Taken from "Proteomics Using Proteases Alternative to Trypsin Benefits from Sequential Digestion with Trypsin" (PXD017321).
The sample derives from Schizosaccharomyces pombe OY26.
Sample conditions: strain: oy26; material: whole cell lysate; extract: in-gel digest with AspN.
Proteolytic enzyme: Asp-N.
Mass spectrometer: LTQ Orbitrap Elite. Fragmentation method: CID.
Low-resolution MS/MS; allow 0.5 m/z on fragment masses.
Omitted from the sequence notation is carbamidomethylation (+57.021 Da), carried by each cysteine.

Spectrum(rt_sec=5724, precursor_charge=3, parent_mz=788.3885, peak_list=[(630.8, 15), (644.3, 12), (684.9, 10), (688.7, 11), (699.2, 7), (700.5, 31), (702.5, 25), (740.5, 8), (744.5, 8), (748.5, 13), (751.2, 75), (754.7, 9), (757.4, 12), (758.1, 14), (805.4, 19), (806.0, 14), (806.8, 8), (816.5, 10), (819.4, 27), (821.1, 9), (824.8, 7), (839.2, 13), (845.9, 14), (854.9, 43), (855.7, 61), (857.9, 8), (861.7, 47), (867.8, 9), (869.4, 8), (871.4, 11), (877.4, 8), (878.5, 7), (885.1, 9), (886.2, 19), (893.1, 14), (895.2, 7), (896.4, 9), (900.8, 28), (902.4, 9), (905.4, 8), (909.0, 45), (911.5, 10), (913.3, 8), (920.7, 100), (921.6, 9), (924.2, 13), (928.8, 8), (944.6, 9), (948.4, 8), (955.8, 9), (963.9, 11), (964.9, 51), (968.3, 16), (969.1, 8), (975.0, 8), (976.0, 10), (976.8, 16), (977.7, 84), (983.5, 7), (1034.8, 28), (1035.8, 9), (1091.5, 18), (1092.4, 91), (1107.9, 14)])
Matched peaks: y14^2 = 839.2 | y16^2 +AV = 924.2 | b13^2 = 700.5 | b15^2 +PI = 805.4 | b16^2 +V = 854.9 | b17^2 +M = 920.7 | b19^2 +ID = 1034.8 | b20^2 +N = 1091.5
Top candidate: DASENAVKEVAERPIVMIDNY (confident, 99%)
Chemical formula: C101H163N27O36S
Explained intensity: 21%
From protein: Multifunctional tryptophan biosynthesis protein (trp1, Q92370)
Protein's organism: Schizosaccharomyces pombe
Observed mass: 2362.144 Da
Residues whose order the peaks leave open: D1-N5, A6-V7, K8-R13, P14-I15, I18-D19